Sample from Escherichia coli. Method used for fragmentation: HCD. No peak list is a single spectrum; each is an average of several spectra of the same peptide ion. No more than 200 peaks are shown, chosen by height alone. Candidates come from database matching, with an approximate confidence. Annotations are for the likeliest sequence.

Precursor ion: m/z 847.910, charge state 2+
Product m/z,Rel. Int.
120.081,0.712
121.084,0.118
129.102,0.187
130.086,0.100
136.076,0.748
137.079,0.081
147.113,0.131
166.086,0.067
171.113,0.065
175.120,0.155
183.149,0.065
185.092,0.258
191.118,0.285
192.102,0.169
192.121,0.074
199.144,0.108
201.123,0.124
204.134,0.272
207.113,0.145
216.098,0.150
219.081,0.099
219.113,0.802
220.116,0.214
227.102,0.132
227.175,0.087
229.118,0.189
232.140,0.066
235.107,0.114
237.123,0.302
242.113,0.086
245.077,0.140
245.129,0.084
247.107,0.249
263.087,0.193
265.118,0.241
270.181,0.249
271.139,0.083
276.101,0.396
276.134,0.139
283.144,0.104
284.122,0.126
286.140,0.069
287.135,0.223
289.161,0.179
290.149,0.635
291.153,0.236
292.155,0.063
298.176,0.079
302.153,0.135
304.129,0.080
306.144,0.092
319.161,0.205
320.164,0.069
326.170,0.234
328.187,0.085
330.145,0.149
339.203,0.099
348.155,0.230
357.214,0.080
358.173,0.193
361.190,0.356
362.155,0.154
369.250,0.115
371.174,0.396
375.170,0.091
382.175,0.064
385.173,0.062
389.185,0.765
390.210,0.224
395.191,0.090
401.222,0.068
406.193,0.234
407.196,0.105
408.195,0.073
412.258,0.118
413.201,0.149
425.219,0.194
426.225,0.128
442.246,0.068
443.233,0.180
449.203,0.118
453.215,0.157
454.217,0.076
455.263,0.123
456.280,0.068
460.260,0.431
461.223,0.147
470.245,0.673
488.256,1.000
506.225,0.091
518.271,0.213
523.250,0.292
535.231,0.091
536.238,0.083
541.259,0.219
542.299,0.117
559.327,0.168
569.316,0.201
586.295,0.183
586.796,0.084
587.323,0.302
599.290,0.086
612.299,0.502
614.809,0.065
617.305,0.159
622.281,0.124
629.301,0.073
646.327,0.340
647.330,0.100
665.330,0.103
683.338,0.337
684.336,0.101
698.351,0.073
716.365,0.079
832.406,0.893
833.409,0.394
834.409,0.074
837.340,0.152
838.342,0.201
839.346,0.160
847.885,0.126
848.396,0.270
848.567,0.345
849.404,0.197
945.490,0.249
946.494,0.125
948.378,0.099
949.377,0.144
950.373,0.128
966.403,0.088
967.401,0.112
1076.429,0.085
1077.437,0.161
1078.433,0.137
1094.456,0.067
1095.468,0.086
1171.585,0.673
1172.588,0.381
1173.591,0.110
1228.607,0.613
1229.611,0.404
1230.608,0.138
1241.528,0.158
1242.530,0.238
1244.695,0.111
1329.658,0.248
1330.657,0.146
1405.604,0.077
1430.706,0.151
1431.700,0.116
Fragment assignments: [(175.12, "y1 +R"), (232.14, "y2 +G"), (289.16, "y3 +G"), (390.21, "y4 +T"), (518.27, "y5 +Q"), (646.33, "y6 +Q"), (832.41, "y7 +W"), (945.49, "y8 +I"), (1171.59, "y10 +PE"), (586.30, "y10++"), (1228.61, "y11 +G"), (614.81, "y11++"), (1329.66, "y12 +T"), (665.33, "y12++"), (1430.71, "y13 +T"), (265.12, "b2 +YT"), (629.30, "y6-NH3"), (247.11, "b2-H2O"), (348.16, "b3-H2O"), (449.20, "b4-H2O"), (506.23, "b5-H2O"), (237.12, "a2"), (216.10, "TGG internal"), (284.12, "GPE internal"), (287.14, "QTG internal"), (358.17, "QQT internal"), (385.17, "TGPE internal"), (136.08, "imm(Y)"), (137.08, "imm(Y) isotope"), (586.80, "y10++ isotope"), (647.33, "y6 isotope"), (833.41, "y7 isotope"), (834.41, "y7 2nd isotope"), (946.49, "y8 isotope"), (1172.59, "y10 isotope"), (1173.59, "y10 2nd isotope"), (1229.61, "y11 isotope"), (1230.61, "y11 2nd isotope"), (1330.66, "y12 isotope"), (1431.70, "y13 isotope")]
Match: YTTTGPEIWQQTGGR
Reliability: secure
Modified residues: none; Molecular formula: C74H111N21O25; Calculated monoisotopic mass: 1693.8060 Da; Protein match: Cysteine synthase B (cysM, P16703); Location: 151-165; Residues whose order the peaks leave open: Y1-T2, P6-E7